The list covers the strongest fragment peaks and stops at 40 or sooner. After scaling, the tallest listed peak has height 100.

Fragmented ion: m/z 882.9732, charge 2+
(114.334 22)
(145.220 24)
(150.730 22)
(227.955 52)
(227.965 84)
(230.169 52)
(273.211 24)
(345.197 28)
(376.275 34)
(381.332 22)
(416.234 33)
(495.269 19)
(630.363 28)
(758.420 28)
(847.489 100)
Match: [TMT6plex]-DATLQC[Carbamidomethyl]PTC[Carbamidomethyl]LK[TMT6plex] (prob. 99%)
Modified residues: a TMT 6/10/11-plex tag on the N-terminus, carbamidomethylation on C6, carbamidomethylation on C9 and a TMT 6/10/11-plex tag on K11; Error: +0.2 ppm; Share of listed intensity explained: 53%; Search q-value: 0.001; Protein match: Methionine aminopeptidase (MAP1A, Q9VC48); Location: 13-23; Observed mass: 1763.932 Da; Order not fixed by the main ion series: T3-L4, P7-L10
Marked peaks: 847.489 [y5], 230.169 [whole tag], 376.275 [y1], 416.234 [b2], 630.363 [b4], 758.420 [b5], 345.197 [b1]

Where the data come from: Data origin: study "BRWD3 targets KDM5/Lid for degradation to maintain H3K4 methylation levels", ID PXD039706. The sample is from Drosophila melanogaster. Conditions of this sample: material: embryos; time: 18-24 h after egg laying; extract: anti-HA immunoprecipitation; mixed conditions: BRWD3-HA IP and Oregon-R control IP, 3 replicates each. The protease used was trypsin. Acquired on Orbitrap Fusion with HCD.